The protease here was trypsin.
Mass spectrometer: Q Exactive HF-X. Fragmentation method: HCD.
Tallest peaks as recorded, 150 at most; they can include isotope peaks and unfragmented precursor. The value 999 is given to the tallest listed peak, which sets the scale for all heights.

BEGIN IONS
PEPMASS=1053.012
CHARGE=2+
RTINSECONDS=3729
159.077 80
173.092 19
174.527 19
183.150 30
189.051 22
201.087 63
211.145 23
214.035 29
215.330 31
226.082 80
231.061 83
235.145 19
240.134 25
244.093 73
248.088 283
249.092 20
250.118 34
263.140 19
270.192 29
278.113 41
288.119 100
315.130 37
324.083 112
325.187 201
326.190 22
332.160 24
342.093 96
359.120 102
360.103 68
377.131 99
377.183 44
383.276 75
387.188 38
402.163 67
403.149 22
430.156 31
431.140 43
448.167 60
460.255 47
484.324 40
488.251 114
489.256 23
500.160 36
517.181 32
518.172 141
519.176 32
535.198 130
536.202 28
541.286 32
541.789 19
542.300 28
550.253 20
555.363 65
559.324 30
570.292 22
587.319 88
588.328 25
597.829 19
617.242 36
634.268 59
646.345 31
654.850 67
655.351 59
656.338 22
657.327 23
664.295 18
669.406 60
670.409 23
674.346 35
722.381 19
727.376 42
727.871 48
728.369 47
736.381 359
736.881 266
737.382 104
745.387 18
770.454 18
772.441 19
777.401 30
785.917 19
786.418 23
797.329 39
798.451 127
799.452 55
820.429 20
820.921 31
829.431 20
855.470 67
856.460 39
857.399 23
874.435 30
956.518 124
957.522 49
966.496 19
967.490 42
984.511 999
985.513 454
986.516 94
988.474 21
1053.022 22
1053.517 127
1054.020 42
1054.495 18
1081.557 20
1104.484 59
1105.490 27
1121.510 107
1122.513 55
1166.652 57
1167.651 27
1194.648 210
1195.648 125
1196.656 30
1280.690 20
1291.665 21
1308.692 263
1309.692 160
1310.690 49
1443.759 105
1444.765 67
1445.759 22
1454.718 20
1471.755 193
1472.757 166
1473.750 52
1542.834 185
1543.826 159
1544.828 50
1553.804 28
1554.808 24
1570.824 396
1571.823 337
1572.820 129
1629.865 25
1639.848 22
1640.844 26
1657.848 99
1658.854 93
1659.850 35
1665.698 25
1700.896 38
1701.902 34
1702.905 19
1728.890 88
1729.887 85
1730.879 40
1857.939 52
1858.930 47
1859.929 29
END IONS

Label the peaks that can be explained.
248.088 = y2, 377.131 = y3, 448.167 = y4, 535.198 = y5, 634.268 = y6, 797.329 = y7, 1121.510 = y10, 270.192 = b2, 383.276 = b3, 484.324 = b4, 555.363 = b5, 669.406 = b6, 798.451 = b7, 855.470 = b8, 984.511 = b9, 1081.557 = b10, 541.286 = b10++, 1194.648 = b11, 597.829 = b11++, 1308.692 = b12, 654.850 = b12++, 1471.755 = b13, 736.381 = b13++, 1570.824 = b14, 785.917 = b14++, 1657.848 = b15, 829.431 = b15++, 1728.890 = b16, 1857.939 = b17, 231.061 = y2-NH3, 359.120 = y3-H2O, 360.103 = y3-NH3, 430.156 = y4-H2O, 431.140 = y4-NH3, 518.172 = y5-NH3, 617.242 = y6-NH3, 1104.484 = y10-NH3, 966.496 = b9-H2O, 967.490 = b9-NH3, 1291.665 = b12-NH3, 1454.718 = b13-NH3, 727.376 = b13-H2O++, 727.871 = b13-NH3++, 1553.804 = b14-NH3, 777.401 = b14-NH3++, 1639.848 = b15-H2O, 820.429 = b15-H2O++, 820.921 = b15-NH3++, 770.454 = a7, 956.518 = a9, 1166.652 = a11, 1280.690 = a12, 1443.759 = a13, 1542.834 = a14, 1629.865 = a15, 1700.896 = a16, 159.077 = internal-SA, 173.092 = internal-TA, 183.150 = internal-PL-CO, 201.087 = internal-AE, 211.145 = internal-PL, 226.082 = internal-NE-H2O, 235.145 = internal-YV-CO, 244.093 = internal-NE, 250.118 = internal-NY-CO, 263.140 = internal-YV, 278.113 = internal-NY, 288.119 = internal-SAE, 315.130 = internal-ANE, 325.187 = internal-PLN, 377.183 = internal-NYV, 387.188 = internal-VSAE, 402.163 = internal-SAEN, 488.251 = internal-PLNY, 587.319 = internal-PLNYV, 674.346 = internal-PLNYVS, 249.092 = y2 13C, 326.190 = internal-PLN 13C, 489.256 = internal-PLNY 13C, 519.176 = y5-NH3 13C, 536.202 = y5 13C, 541.789 = b10++ 13C, 655.351 = b12++ 13C, 670.409 = b6 13C, 728.369 = b13-NH3++ 13C, 736.881 = b13++ 13C, 737.382 = b13++ 13C2, 786.418 = b14++ 13C, 799.452 = b7 13C, 957.522 = a9 13C, 985.513 = b9 13C, 986.516 = b9 13C2, 1105.490 = y10-NH3 13C, 1122.513 = y10 13C, 1167.651 = a11 13C, 1195.648 = b11 13C, 1196.656 = b11 13C2, 1309.692 = b12 13C, 1310.690 = b12 13C2, 1444.765 = a13 13C, 1445.759 = a13 13C2, 1472.757 = b13 13C, 1473.750 = b13 13C2, 1543.826 = a14 13C, 1544.828 = a14 13C2, 1554.808 = b14-NH3 13C, 1571.823 = b14 13C, 1572.820 = b14 13C2, 1640.844 = b15-H2O 13C, 1658.854 = b15 13C, 1659.850 = b15 13C2, 1701.902 = a16 13C, 1702.905 = a16 13C2, 1729.887 = b16 13C, 1730.879 = b16 13C2, 1858.930 = b17 13C, 1859.929 = b17 13C2

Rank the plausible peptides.
RILTANEGEPLNYVSAEND 99%

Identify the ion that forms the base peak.
The signal at m/z 984.511 corresponds to b9, namely the first 9 residues (RILTANEGE), charge 1+.

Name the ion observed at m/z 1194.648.
The ion b11 gives the peak at m/z 1194.648; it corresponds to the first 11 residues (RILTANEGEPL), charge 1+.

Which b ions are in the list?
b2, b3, b4, b5, b6, b7, b8, b9, b10, b11, b12, b13, b14, b15, b16 and b17.

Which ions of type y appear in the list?
y2, y3, y4, y5, y6, y7 and y10.